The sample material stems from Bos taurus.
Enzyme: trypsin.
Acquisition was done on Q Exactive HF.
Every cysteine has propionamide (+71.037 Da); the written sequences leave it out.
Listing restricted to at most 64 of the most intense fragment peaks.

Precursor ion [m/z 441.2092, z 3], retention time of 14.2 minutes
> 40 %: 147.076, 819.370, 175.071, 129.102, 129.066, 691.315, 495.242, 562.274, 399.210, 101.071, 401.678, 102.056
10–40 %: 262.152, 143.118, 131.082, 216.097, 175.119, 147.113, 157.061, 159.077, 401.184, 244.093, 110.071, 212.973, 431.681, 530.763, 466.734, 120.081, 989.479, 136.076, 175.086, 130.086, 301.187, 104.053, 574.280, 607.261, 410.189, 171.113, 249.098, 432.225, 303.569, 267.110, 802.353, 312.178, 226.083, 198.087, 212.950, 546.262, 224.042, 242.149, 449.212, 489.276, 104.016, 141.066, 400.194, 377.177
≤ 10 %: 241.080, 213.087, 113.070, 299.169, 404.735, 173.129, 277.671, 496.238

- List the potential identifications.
  SSSAGLQEYHSR (prob. 0.99)

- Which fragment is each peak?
  imm(Q) 101.071, imm(E) 102.056, imm(H) 110.071, internal AG 129.066, internal SA-CO 131.082, imm(Y) 136.076, internal SA-H2O 141.066, internal GL-CO 143.118, a2 147.076, b2-H2O 157.061, internal SA 159.077, internal GL 171.113, b2 175.071, y1 175.119, internal SAG-H2O 198.087, internal SAG 216.097, internal LQ 242.149, b3-H2O 244.093, y2 262.152, internal GLQ 299.169, y3 399.210, y6-H2O++ 401.184, y6-NH3++ 401.678, y6++ 410.189, y7++ 466.734, y8++ 495.242, y9++ 530.763, y4 562.274, y10++ 574.280, y5 691.315, y6-NH3 802.353, y6 819.370, y8 989.479

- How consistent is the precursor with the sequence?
  The calculated value is m/z 441.2092, and the resulting error is -0.1 ppm.

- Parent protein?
  Rab11 family-interacting protein 3 (RAB11FIP3, A0A3Q1LHY8), residues 631 to 642.